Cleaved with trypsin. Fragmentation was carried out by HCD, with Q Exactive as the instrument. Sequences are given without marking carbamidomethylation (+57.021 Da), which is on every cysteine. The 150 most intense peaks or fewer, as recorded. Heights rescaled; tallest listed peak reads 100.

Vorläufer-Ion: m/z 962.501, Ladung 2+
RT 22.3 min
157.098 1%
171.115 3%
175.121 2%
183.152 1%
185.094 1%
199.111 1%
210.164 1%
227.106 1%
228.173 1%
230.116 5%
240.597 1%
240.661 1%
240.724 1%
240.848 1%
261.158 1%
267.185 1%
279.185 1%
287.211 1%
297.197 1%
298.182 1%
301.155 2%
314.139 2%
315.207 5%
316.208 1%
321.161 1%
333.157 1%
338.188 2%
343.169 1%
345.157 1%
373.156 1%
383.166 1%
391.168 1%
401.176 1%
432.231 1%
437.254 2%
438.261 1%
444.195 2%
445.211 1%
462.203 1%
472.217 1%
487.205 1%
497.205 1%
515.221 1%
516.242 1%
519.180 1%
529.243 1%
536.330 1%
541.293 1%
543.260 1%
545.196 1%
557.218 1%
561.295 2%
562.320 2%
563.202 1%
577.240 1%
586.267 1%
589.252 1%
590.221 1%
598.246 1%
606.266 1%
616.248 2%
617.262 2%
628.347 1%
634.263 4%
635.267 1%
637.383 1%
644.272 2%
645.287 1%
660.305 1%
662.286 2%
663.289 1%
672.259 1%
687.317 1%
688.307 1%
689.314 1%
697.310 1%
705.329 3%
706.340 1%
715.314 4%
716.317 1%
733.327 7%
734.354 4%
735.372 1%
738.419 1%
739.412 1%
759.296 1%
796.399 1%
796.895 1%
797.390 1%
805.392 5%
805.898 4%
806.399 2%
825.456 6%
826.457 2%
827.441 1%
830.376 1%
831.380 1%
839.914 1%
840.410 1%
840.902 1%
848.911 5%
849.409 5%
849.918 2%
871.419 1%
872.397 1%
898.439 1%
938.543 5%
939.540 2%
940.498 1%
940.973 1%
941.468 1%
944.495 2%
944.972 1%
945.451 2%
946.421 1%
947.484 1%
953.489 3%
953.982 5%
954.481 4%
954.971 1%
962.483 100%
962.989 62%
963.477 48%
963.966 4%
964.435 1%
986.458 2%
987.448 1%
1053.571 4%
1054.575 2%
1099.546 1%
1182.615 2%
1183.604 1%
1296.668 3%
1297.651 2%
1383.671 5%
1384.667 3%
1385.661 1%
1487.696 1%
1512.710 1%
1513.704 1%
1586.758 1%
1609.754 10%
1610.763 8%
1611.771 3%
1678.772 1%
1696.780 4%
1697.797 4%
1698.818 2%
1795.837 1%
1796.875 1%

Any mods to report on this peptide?
No modification to report.

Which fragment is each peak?
y1 +R 175.121, y2 +Y 338.188, y3 +V 437.254, y4 +V 536.330, y5 +T 637.383, y6 +T 738.419, y7 +S 825.456, y8 +I 938.543, y9 +D 1053.571, y10 +E 1182.615, y11 +N 1296.668, y12 +S 1383.671, y13 +E 1512.710, y14 +P 1609.754, y14 2+ 805.392, y15 +S 1696.780, y15 2+ 848.911, y16 +V 1795.837, y16 2+ 898.439, b2 +KV 228.173, b3 +S 315.207, b5 +PE 541.293, b6 +S 628.347, b8 +NE 871.419, b9 +D 986.458, b10 +I 1099.546, b14 1487.696, y2-NH3 321.161, y14-H2O 2+ 796.399, y14-NH3 2+ 796.895, y15-H2O 1678.772, y15-H2O 2+ 839.914, y15-NH3 2+ 840.410, b2-H2O 210.164, b3-H2O 297.197, b3-NH3 298.182, b14-H2O 2+ 735.372, a3 287.211, precursor-H2O 2+ 953.489, precursor-NH3 2+ 953.982, int(SP-CO) 157.098, int(SP) 185.094, int(PE-CO) 199.111, int(PE) 227.106, int(SPE) 314.139, b3 iso1 316.208, y3 iso1 438.261, y14-NH3 2+ iso1 797.390, y14 2+ iso1 805.898, y14 2+ iso2 806.399, y7 iso1 826.457, y15 2+ iso1 849.409, y15 2+ iso2 849.918, y8 iso1 939.540, precursor-NH3 2+ iso1 954.481, y9 iso1 1054.575, y12 iso1 1384.667, y12 iso2 1385.661, y13 iso1 1513.704, y14 iso1 1610.763, y14 iso2 1611.771, y15 iso1 1697.797

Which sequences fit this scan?
KVSPESNEDISTTVVYR
Confidence in the match: very strong